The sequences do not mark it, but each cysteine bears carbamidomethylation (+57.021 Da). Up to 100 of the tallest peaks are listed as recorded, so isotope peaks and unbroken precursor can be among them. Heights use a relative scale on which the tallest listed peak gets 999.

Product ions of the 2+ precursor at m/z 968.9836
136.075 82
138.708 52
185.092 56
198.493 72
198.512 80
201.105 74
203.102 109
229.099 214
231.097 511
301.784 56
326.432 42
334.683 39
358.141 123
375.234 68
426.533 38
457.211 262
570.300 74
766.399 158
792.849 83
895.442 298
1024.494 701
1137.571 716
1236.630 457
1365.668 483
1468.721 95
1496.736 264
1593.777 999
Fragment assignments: 1593.777 is y13, 1137.571 is y9, 1024.494 is y8, 231.097 is b2, 1365.668 is y11, 1236.630 is y10, 895.442 is y7, 1496.736 is y12, 457.211 is internal-PMEV, 229.099 is internal-PM, 766.399 is y6, 358.141 is internal-PME, 203.102 is a2, 136.075 is Y immonium, 201.105 is internal-PM-CO, 375.234 is y3
Top candidate: TELPMEVIEEYLDSLR
Match confidence: confident, 99%
Elemental formula: C85H137N19O30S | Calculated mass: 1935.9499 Da | Error: +1.4 ppm | Bond coverage: 10 of 15 | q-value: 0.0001 | Protein match: Uncharacterized protein (SMACR_02572, A0A8S8ZU20) | Species: Sordaria macrospora | Residues the ladder does not order: T1-E2, Y11-D13, S14-R16

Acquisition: The biological material was derived from Sordaria macrospora. The sample: strain: R19027 (wild type); genotype: wild type; genome: PRJNA391581; material: mycelium; time: 7 days; medium: BMM liquid medium; method: trypsin digestion, pH 8. Proteins were proteolysed with trypsin.